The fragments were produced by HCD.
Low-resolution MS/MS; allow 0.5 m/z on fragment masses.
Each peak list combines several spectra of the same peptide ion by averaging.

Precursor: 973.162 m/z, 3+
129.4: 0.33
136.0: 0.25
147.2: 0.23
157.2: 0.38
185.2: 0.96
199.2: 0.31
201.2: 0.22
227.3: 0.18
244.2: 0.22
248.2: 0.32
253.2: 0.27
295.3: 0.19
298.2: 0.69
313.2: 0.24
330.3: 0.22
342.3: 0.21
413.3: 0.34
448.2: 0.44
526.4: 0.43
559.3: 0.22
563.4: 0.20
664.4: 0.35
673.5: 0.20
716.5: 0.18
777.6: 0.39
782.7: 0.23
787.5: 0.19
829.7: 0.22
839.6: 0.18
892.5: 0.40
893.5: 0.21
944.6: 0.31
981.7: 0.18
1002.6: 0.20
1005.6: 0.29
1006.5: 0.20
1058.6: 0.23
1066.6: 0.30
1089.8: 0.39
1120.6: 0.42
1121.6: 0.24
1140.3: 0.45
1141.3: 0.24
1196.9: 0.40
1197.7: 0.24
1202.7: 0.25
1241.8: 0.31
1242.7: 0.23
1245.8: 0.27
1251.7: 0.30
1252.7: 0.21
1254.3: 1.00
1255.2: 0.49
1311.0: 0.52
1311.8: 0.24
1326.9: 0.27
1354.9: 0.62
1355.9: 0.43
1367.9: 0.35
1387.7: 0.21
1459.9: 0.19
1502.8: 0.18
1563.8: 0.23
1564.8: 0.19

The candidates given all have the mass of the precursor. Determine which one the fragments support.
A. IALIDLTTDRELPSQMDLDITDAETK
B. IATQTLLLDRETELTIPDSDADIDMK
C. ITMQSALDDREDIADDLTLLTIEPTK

A

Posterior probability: 99%
Assignments: 147.2: y1 | 157.2: a2 | 185.2: b2 | 248.2: y2 | 298.2: b3 | 448.2: y4 | 526.4: b5 | 563.4: y5 | 664.4: y6 | 777.6: y7 | 782.7: y14^2+ | 892.5: y8 | 893.5: y8 iso1 | 981.7: y17^2+ | 1005.6: y9 | 1006.5: y9 iso1 | 1089.8: y19^2+ | 1120.6: y10 | 1121.6: y10 iso1 | 1140.3: y20^2+ | 1196.9: y21^2+ | 1241.8: b11 | 1242.7: b11 iso1 | 1251.7: y11 | 1252.7: y11 iso1 | 1254.3: y22^2+ | 1311.0: y23^2+ | 1326.9: b24-18^2+ or a12 | 1354.9: b12 | 1355.9: b12 iso1 | 1563.8: y14 | 1564.8: y14 iso1